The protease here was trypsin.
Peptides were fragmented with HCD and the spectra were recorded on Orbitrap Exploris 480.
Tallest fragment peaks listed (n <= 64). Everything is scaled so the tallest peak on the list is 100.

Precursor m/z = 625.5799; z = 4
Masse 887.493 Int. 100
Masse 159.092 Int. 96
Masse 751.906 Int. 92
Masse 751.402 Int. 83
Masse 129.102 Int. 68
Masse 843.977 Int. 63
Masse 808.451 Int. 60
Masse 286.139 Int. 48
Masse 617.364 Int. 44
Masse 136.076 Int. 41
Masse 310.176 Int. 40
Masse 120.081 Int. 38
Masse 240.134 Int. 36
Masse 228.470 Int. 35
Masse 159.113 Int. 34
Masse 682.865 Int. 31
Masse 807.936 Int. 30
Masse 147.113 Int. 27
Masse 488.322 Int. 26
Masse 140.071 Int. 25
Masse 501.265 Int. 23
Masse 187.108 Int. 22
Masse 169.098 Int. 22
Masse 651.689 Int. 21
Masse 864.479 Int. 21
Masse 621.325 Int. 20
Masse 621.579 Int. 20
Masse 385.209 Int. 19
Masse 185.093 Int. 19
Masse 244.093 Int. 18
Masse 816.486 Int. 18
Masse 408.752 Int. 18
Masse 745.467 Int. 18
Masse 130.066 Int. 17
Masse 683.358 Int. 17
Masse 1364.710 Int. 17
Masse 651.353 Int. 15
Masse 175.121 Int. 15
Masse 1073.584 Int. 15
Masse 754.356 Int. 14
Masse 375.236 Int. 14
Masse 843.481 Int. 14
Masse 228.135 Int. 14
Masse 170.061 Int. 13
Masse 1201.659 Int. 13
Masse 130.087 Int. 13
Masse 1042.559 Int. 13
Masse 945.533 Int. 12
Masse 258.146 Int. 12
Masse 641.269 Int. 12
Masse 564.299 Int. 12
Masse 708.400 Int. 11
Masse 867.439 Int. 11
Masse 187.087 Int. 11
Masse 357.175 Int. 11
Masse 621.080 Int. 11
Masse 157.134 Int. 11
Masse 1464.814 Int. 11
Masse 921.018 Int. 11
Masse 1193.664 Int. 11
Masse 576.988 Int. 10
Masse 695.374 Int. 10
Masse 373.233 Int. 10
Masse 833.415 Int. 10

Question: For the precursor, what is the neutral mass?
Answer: 2498.290 Da [(m/z − 1.00728) × 4].

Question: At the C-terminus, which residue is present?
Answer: R = arginine.

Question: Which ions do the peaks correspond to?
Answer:
- imm(Y), 136.076
- imm(W), 159.092
- y1, 175.121
- internal-DQL, 357.175
- y6^2+, 373.233
- y3, 375.236
- y7^2+, 408.752
- y4, 488.322
- y12^3+, 501.265
- y5, 617.364
- precursor-18^4+, 621.080
- precursor-17^4+, 621.325
- precursor-17^4+ M+1, 621.579
- b5-18, 641.269
- y11^2+, 682.865
- y17^3+, 695.374
- y6, 745.467
- y12^2+, 751.402
- y12^2+ M+1, 751.906
- b6-18, 754.356
- y13^2+, 807.936
- y7, 816.486
- b13-18^2+, 833.415
- y14^2+, 864.479
- b7-18, 867.439
- y15^2+, 921.018
- y8, 945.533
- y17^2+, 1042.559
- y9, 1073.584
- y10, 1201.659
- y11, 1364.710

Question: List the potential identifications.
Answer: QTWDQLLLHYQQEAKEILSR, 99%

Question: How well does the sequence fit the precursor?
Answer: The error is -0.5 ppm relative to the theoretical m/z of 625.5802.

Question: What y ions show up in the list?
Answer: y1, y3, y4, y5, y6, y7, y8, y9, y10, y11, y12, y13, y14, y15 and y17.

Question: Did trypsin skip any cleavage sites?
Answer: The count is 1, after K15.